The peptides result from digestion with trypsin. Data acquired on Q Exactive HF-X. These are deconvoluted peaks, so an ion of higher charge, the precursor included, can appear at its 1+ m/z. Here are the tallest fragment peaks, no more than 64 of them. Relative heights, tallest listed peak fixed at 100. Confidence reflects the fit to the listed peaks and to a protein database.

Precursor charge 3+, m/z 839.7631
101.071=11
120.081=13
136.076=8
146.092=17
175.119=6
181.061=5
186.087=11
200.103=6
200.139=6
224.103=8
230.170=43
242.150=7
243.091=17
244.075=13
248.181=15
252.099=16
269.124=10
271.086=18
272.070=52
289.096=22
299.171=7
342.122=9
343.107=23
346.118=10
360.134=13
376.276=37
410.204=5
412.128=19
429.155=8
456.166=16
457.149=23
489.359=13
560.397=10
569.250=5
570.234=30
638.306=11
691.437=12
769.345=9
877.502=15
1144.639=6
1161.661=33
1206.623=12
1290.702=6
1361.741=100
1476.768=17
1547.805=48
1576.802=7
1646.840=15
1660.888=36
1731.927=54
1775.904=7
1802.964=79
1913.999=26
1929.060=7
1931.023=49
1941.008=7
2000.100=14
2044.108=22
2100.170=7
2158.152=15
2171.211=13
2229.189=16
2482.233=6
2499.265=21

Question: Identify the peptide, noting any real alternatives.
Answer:
* QC[Carbamidomethyl]ANLQAAIADAEQRGEMALK[TMT6plex] (high)

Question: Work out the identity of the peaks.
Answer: 376.28 (y1+); 489.36 (y2+); 560.40 (y3+); 691.44 (y4+); 877.50 (y6+); 1161.66 (y8+); 1290.70 (y9+); 1361.74 (y10+); 1476.77 (y11+); 1547.81 (y12+); 1660.89 (y13+); 1731.93 (y14+); 1802.96 (y15+); 1931.02 (y16+); 2044.11 (y17+); 2158.15 (y18+); 2229.19 (y19+); 289.10 (b2+); 360.13 (b3+); 1144.64 (y8-NH3+); 1914.00 (y16-NH3+); 271.09 (b2-H2O+); 272.07 (b2-NH3+); 342.12 (b3-H2O+); 343.11 (b3-NH3+); 456.17 (b4-H2O+); 457.15 (b4-NH3+); 569.25 (b5-H2O+); 570.23 (b5-NH3+); 101.07 (a1+); 186.09 (int. AN); 200.10 (int. QA); 242.15 (int. LQ); 299.17 (int. ANL); 346.12 (int. C[Carbamidomethyl]AN); 230.17 (whole tag)

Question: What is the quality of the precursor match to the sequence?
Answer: That is an error of -0.1 ppm, since the calculated m/z is 839.7632.

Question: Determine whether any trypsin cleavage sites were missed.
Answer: The number of missed sites is 1: after R15.

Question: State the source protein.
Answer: Keratin, type II cytoskeletal 6A (KRT6A, P02538), residues 401 to 421 (shared; other genes: 1).

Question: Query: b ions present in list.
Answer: b2 and b3.